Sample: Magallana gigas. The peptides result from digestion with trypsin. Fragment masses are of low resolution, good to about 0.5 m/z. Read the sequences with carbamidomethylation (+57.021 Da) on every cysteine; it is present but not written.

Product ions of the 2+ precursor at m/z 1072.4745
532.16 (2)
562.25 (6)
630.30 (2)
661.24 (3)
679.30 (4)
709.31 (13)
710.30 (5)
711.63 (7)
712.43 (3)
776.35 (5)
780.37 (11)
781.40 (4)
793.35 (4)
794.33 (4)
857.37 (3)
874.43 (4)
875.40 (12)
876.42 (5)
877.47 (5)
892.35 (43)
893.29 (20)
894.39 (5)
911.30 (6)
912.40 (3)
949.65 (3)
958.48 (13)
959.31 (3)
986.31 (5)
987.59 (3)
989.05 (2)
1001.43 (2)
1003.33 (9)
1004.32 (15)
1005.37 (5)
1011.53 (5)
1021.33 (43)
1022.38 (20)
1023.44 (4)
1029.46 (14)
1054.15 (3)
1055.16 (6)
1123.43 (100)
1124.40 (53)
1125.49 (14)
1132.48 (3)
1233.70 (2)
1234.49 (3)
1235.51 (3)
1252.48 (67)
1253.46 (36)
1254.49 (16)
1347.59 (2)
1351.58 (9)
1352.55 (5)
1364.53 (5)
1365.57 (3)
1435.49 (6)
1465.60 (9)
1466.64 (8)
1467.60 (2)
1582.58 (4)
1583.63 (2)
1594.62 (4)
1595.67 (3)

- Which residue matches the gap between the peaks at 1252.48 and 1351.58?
  The residue mass of valine (V) is 99.07, which matches the gap of 99.10.

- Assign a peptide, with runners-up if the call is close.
  DIYSAENVEPDMAFCGGLR (secure, 99%)

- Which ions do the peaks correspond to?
  - y5, 562.25
- y6, 709.31
- y7, 780.37
- y8, 911.30
- y10, 1123.43
- y11, 1252.48
- y12, 1351.58
- y13, 1465.60
- y14, 1594.62
- y17 2+, 958.48
- b6, 679.30
- b7, 793.35
- b8, 892.35
- b9, 1021.33
- b12, 1364.53
- b13, 1435.49
- b14, 1582.58
- y11-H2O, 1234.49
- b5-H2O, 532.16
- b6-H2O, 661.24
- b7-NH3, 776.35
- b8-H2O, 874.43
- b8-NH3, 875.40
- b9-H2O, 1003.33
- b9-NH3, 1004.32
- y6 isotope, 710.30
- y7 isotope, 781.40
- b8-NH3 isotope, 876.42
- b8 isotope, 893.29
- y8 isotope, 912.40
- b9-NH3 isotope, 1005.37
- b9 isotope, 1022.38
- y10 isotope, 1124.40
- y11 isotope, 1253.46
- y12 isotope, 1352.55
- b12 isotope, 1365.57
- y13 isotope, 1466.64
- b14 isotope, 1583.63
- y14 isotope, 1595.67

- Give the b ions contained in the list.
  b6, b7, b8, b9, b12, b13 and b14.

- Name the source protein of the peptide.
  procollagen-lysine 5-dioxygenase (CGI_10025850, K1Q4W6), residues 471 to 489 (shared; other genes: 5).

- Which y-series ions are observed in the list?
  y5, y6, y7, y8, y10, y11, y12, y13, y14 and y17.